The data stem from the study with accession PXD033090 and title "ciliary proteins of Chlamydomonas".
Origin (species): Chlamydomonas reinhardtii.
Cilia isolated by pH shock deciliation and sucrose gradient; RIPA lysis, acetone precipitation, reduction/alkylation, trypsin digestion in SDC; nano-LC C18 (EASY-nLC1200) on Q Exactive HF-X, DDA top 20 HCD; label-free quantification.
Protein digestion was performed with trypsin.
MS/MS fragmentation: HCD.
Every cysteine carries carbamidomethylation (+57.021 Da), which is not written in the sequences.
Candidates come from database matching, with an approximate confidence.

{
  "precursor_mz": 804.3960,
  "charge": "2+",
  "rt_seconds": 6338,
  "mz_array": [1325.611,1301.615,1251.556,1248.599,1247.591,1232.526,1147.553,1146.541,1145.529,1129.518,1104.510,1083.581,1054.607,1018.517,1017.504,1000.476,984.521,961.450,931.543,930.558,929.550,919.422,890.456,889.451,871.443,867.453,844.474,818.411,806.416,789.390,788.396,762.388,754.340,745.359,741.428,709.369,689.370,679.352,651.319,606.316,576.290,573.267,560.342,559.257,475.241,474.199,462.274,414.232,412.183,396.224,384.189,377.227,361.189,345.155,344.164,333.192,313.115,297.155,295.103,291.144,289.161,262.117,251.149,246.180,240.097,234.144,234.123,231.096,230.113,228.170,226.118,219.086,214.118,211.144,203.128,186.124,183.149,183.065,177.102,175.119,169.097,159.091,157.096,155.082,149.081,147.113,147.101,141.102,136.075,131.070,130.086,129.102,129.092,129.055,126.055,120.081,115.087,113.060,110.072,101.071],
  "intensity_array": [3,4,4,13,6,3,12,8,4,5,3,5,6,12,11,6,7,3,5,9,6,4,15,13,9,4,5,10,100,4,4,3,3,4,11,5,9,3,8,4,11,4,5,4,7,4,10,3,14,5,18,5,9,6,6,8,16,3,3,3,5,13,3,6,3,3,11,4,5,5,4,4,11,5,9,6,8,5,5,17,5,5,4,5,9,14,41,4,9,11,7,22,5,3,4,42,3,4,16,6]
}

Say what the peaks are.
y1 175.119; y2 289.161; y3 475.241; y4 576.290; y5 689.370; y6 818.411; y7 889.451; y8 1017.504; y9 1146.541; y10 1247.591; b2 157.096; b3 214.118; b4 361.189; b9 919.422; y4-NH3 559.257; y7-H2O 871.443; y8-NH3 1000.476; y9-NH3 1129.518; b6-H2O 573.267; b12-H2O 1301.615; a2 129.102; a3 186.124; a4 333.192; int. GGF 262.117; imm Q 101.071; imm F 120.081; imm W 159.091

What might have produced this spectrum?
VGGFTEQAELTWNR
How sure: confident, 99%

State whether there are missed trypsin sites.
None present.

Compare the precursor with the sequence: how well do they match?
We calculate m/z 804.3943, so the error is +2.2 ppm.

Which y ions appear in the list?
y1, y2, y3, y4, y5, y6, y7, y8, y9 and y10.

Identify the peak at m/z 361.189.
At m/z 361.189 the ion is b4, which denotes the first 4 residues (VGGF), charge 1+.